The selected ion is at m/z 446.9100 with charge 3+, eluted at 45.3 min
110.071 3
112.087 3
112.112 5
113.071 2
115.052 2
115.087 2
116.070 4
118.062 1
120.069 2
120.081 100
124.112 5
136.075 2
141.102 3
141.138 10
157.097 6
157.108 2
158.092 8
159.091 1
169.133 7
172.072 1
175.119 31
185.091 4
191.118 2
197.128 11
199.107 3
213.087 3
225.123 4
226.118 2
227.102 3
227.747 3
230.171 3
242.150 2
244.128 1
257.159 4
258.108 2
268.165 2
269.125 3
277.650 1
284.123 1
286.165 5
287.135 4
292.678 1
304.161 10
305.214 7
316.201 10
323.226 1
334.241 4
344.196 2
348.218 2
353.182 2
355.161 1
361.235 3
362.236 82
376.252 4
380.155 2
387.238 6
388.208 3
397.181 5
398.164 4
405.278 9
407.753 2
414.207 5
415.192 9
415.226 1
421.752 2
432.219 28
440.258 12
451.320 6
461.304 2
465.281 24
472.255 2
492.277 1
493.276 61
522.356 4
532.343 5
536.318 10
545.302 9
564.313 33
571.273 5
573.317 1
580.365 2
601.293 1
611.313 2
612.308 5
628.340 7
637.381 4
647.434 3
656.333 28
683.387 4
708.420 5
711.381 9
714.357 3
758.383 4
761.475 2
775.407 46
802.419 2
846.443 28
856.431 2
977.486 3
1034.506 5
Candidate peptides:
1. [TMTpro]-GMAFT[Dehydrated]LQER, 0.90
Error: -0.4 ppm; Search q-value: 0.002
Marked peaks:
120.081 Imm-F
362.236 b1
493.276 b2
775.407 y6
564.313 b3
175.119 y1
432.219 y3
846.443 y7
465.281 a2
197.128 int(T[Dehydrated]L)
304.161 y2
536.318 a3
545.302 y4
415.192 y3-NH3
711.381 b4
158.092 y1-NH3
305.214 tag ion
628.340 y5
169.133 int(T[Dehydrated]L-CO)
414.207 y3-H2O
334.241 a1
758.383 y6-NH3
287.135 y2-NH3
683.387 a4
977.486 y8
112.087 Imm-R-NH3
388.208 y6(2+)
242.150 int(LQ)
258.108 int(QE)
344.196 int(FT[Dehydrated]L)
472.255 int(FT[Dehydrated]LQ)
157.108 y1-H2O
611.313 y5-NH3

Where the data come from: Organism(s): Homo sapiens. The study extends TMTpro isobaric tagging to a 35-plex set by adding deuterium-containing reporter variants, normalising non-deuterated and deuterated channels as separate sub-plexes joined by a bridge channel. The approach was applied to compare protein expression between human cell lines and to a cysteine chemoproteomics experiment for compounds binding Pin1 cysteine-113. The sample: material: cells. Protease: trypsin. Fragmentation technique: HCD.